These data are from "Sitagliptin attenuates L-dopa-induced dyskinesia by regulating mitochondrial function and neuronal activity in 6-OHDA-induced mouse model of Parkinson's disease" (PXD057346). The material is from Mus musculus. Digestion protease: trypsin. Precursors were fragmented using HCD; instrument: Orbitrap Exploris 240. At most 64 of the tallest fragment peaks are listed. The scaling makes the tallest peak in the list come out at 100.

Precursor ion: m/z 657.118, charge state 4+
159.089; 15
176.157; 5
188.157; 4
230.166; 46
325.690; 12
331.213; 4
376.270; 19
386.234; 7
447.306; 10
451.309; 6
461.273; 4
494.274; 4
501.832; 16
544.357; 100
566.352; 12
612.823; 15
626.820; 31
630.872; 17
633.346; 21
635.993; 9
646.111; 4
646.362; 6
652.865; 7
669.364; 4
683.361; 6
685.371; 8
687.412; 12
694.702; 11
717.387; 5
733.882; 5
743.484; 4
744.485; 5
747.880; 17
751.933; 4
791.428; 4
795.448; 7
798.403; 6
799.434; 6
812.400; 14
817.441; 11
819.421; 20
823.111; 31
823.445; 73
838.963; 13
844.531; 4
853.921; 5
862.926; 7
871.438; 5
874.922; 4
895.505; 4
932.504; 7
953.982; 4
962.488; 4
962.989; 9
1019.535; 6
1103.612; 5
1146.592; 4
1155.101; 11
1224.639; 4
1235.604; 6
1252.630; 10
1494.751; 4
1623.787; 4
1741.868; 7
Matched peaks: [(376.270, "y1+ +K[TMT6plex]"), (447.306, "y2+ +A"), (544.357, "y3+ +P"), (451.309, "y4++ +K[TMT6plex]"), (501.832, "y5++ +T"), (566.352, "y6++ +E"), (630.872, "y7++ +E"), (687.412, "y8++ +I"), (751.933, "y9++ +E"), (795.448, "y10++ +S"), (838.963, "y11++ +S"), (895.505, "y12++ +L"), (331.213, "b1+ +[TMT6plex]-T"), (494.274, "b2+ +Y"), (325.690, "b3++ +R"), (1252.630, "b8+"), (626.820, "b8++"), (683.361, "b9++ +I"), (1494.751, "b10+ +E"), (747.880, "b10++"), (1623.787, "b11+ +E"), (812.400, "b11++"), (862.926, "b12++ +T"), (694.702, "b13+++ +K[TMT6plex]"), (633.346, "b3-NH3+"), (819.421, "b4-NH3+"), (932.504, "b5-NH3+"), (1019.535, "b6-NH3+"), (1235.604, "b8-NH3+"), (853.921, "b12-H2O++"), (1224.639, "a8+"), (652.865, "precursor-NH3++++"), (717.387, "internal EETK[TMT6plex]"), (159.089, "immonium W"), (230.166, "cleaved tag")]
Interpretation: [TMT6plex]-TYRWLSSEIEETK[TMT6plex]PAK[TMT6plex]
Assignment confidence: 99%
Elemental formula: C111[13C]12H196N25[15N]3O34
Calculated monoisotopic mass: 2624.4782 Da
Intensity explained: 64%
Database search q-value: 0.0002
Protein match: NADH dehydrogenase [ubiquinone] 1 alpha subcomplex subunit 9, mitochondrial (Ndufa9, Q9DC69)
Residues: 358-373
Protein's organism: Mus musculus
Residues the ladder does not order: none